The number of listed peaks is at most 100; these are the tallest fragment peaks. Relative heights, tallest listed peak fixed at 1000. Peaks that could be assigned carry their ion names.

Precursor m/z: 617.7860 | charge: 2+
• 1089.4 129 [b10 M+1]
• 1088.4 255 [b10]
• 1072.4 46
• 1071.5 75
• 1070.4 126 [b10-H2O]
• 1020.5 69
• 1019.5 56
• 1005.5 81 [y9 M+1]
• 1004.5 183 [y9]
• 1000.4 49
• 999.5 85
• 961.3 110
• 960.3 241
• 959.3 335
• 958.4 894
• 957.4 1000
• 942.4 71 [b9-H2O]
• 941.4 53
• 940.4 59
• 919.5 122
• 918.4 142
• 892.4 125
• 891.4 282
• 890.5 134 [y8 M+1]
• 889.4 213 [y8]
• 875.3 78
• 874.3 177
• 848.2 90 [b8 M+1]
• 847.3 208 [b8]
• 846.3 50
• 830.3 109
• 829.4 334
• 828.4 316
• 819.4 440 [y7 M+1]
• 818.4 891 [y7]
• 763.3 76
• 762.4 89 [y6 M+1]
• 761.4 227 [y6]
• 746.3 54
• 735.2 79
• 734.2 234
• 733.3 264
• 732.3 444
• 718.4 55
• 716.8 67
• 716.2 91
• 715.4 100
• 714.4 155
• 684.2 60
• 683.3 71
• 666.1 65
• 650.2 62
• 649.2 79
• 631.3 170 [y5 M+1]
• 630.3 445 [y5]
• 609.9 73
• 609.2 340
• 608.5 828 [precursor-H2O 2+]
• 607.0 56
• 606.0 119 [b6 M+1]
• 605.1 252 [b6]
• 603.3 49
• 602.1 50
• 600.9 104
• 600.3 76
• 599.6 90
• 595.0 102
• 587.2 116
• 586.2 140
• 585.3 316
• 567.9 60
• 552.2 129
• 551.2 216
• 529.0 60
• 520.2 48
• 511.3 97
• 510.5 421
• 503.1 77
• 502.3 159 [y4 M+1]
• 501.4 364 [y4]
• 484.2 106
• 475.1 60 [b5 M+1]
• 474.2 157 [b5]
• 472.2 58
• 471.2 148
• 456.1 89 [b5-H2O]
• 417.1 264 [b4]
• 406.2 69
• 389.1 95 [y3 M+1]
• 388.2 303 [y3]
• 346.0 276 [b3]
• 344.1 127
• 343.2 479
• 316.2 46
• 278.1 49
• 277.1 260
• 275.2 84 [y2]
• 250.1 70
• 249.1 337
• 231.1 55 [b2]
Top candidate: DDDAGMELLQK (confident)
Formula: C50H83N13O21S
Mass error: +2.2 ppm
Share of listed intensity explained: 38%
Bonds covered: 9 of 10
Source protein: Stromelysin-1 (Mmp3, P28862)
Residues the ladder does not order: none

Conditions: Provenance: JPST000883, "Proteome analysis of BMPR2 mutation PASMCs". The sample was obtained from Mus musculus. Conditions of this sample: material: pulmonary artery smooth muscle cells; genotype: BMPR2 mutant, PERK conditional knockout; treatment: hypoxia. The peptides result from digestion with trypsin. Instrument: Orbitrap Fusion ETD. Expect fragment mass errors of up to 0.5 m/z.